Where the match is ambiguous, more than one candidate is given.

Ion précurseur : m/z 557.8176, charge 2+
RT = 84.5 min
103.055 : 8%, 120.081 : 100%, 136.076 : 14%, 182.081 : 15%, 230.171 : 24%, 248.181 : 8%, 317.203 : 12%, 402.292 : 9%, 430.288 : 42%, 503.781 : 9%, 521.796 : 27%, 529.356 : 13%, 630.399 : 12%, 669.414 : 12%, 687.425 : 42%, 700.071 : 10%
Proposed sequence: (+229.16)-SLVTGVFY (99%)
Chemical formula: C51[13C]4H84N9[15N]O14; Error: -6.0 ppm; Intensity explained: 83%; Cleavages seen: 6 of 7; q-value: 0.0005; Protein: Collagen alpha-1(VI) chain (col6a1, A0AB32U3A8); Taxon: Danio rerio; Specificity: one end was not made by the enzyme
Annotation: 120.081 is F immonium; 136.076 is Y immonium; 182.081 is y1; 230.171 is intact tag; 317.203 is b1; 402.292 is a2; 430.288 is b2; 529.356 is b3; 630.399 is b4; 669.414 is b5-H2O; 687.425 is b5

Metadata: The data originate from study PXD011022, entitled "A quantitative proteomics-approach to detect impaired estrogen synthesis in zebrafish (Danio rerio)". This sample is of Danio rerio origin. Experimental condition: material: liver; time: 21 days exposure. Cleaved with trypsin. Which instrument? Q Exactive.